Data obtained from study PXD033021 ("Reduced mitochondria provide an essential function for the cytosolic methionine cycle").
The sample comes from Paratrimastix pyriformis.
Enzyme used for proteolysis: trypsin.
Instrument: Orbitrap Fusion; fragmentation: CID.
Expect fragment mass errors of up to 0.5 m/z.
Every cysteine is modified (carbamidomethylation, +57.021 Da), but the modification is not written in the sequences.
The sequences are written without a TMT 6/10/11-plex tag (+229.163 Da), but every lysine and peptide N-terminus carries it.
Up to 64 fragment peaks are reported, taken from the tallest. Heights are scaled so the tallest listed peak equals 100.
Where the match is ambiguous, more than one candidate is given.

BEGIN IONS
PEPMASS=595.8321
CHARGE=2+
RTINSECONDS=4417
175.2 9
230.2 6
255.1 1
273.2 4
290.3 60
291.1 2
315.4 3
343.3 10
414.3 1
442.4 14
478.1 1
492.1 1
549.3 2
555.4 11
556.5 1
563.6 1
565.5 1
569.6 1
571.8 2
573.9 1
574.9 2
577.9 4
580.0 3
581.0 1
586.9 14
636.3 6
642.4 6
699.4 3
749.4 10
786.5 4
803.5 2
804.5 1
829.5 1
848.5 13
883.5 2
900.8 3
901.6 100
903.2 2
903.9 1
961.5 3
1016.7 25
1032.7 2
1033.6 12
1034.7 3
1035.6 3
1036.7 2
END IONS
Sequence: LVLSGSDDR 99%
Modified residues: only the fixed ones
Chemical formula: C47[13C]4H88N13[15N]O18
Calculated monoisotopic mass: 1189.6506 Da
Precursor mass error: -0.8 ppm
Intensity explained: 82%
Backbone bonds with an ion: 8 of 8
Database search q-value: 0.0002
Observed mass: 1189.650 Da
Order not fixed by the main ion series: none
Peaks accounted for: 175.2 = y1 | 290.3 = y2 | 636.3 = y6 | 749.4 = y7 | 848.5 = y8 | 343.3 = b1 | 442.4 = b2 | 555.4 = b3 | 642.4 = b4 | 699.4 = b5 | 786.5 = b6 | 901.6 = b7 | 1016.7 = b8 | 273.2 = y2-NH3 | 883.5 = b7-H2O | 315.4 = a1 | 586.9 = parent-H2O(2+) | 556.5 = b3 13C